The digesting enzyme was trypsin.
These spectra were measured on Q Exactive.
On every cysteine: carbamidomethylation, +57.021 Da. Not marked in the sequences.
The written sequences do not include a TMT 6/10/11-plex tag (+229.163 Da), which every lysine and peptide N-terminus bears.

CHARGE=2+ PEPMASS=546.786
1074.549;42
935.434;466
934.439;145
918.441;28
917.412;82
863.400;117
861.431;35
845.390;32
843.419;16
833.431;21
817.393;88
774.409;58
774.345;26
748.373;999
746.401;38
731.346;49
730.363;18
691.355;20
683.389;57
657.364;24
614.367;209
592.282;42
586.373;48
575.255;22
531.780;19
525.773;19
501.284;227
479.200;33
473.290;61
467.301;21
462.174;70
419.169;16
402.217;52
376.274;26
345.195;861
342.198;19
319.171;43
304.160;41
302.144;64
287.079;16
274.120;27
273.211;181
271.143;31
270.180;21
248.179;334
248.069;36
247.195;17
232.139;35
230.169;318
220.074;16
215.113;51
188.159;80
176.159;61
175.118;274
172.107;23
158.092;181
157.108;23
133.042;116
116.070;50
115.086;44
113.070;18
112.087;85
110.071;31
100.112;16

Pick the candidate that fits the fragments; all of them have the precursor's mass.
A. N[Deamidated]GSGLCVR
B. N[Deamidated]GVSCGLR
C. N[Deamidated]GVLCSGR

C.

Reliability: 0.99
Peak assignments: 112.087 [imm(R-NH3)]; 133.042 [imm(C(cam))]; 157.108 [y1-H2O]; 158.092 [y1-NH3]; 175.118 [y1]; 215.113 [y2-NH3]; 220.074 [internal-CS-CO]; 230.169 [whole tag]; 232.139 [y2]; 248.069 [internal-CS]; 270.180 [internal-GVL]; 274.120 [internal-LC]; 302.144 [y3-NH3]; 319.171 [y3]; 345.195 [b1]; 402.217 [b2]; 462.174 [y4-NH3]; 473.290 [a3]; 479.200 [y4]; 501.284 [b3]; 575.255 [y5-NH3]; 586.373 [a4]; 592.282 [y5]; 614.367 [b4]; 691.355 [y6]; 730.363 [y7-H2O]; 731.346 [y7-NH3]; 748.373 [y7]; 833.431 [a6]; 843.419 [b6-H2O]; 861.431 [b6]; 918.441 [b7]